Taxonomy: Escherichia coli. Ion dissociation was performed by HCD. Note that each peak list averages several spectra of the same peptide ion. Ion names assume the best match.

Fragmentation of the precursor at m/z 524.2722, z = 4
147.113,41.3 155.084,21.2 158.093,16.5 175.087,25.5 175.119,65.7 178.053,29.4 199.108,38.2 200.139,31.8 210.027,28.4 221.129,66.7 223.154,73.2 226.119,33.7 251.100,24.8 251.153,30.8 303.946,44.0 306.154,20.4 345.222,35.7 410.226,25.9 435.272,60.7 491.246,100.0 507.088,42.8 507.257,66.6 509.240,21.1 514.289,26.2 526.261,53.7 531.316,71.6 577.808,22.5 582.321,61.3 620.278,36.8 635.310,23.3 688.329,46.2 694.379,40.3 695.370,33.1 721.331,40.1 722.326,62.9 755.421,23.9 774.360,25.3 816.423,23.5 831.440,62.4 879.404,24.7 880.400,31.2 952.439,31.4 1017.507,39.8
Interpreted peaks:
y1 +R: 175.119
y3 +VA: 345.222
y5 +SV: 531.316
y6 +Y: 694.379
y7 +H: 831.440
y8 +W: 1017.507
y9^2 +H: 577.808
y10^2 +D: 635.310
b2 +HI: 251.153
b4 +LA: 435.272
y1-NH3: 158.093
y5-NH3: 514.289
a2: 223.154
y6+i: 695.370
What it could be:
  HILALNYDHWHYSVVAR (0.99)
Modified residues: none
Molecular formula: C98H140N28O24
Calculated mass: 2093.0595 Da
Intensity explained: 35%
Organism: Escherichia coli